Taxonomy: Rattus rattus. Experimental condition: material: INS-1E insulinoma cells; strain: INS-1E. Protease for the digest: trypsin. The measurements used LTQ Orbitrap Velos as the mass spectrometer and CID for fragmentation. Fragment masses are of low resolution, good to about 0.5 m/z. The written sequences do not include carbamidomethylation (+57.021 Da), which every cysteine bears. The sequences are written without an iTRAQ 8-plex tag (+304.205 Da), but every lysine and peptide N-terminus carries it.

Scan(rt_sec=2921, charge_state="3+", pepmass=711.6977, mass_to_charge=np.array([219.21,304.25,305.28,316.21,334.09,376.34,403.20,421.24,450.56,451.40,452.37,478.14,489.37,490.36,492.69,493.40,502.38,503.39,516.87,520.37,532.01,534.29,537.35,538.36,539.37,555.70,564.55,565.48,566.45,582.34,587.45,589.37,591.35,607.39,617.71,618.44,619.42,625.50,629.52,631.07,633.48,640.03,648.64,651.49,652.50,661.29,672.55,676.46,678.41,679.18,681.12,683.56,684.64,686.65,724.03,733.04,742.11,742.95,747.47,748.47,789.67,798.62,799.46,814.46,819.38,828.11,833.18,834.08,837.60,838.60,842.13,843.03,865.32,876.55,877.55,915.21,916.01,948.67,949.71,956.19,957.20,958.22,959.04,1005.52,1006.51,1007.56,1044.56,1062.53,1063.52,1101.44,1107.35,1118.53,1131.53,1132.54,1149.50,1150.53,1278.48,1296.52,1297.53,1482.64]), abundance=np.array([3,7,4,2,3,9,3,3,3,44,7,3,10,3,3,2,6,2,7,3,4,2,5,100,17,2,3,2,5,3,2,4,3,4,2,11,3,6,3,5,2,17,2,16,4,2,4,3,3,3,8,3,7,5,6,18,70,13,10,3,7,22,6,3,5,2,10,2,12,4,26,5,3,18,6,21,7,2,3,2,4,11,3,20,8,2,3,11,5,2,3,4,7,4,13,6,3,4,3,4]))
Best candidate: ALEEEEGSM[Oxidation]EGLSK
Certainty: 0.99
PTMs: oxidation on M9
Elemental formula: C75[13C]14H149N21[15N]2O34S
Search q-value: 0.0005
From protein: tRNA-dihydrouridine(16/17) synthase [NAD(P)(+)]-like (Dus1l, Q8K582)
Stretches of unproven order: E10-G11
Fragment ions:
y1 451.40
y2 538.36
y3 651.49
y5 837.60
y9++ 629.52
b1 376.34
b2 489.37
b3 618.44
b4 747.47
b5 876.55
b6 1005.52
b7 1062.53
b8 1149.50
b11 1482.64
b11++ 742.11
b12++ 798.62
b13++ 842.13
y2-H2O 520.37
y3-H2O 633.48
b7-H2O 1044.56
b9-H2O++ 640.03
b11-H2O++ 733.04
b13-H2O++ 833.18
y1 M+1 452.37
b2 M+1 490.36
y2 M+1 539.37
b3 M+1 619.42
y3 M+1 652.50
b4 M+1 748.47
y5 M+1 838.60
b5 M+1 877.55
b6 M+1 1006.51
b7 M+1 1063.52
b8 M+1 1150.53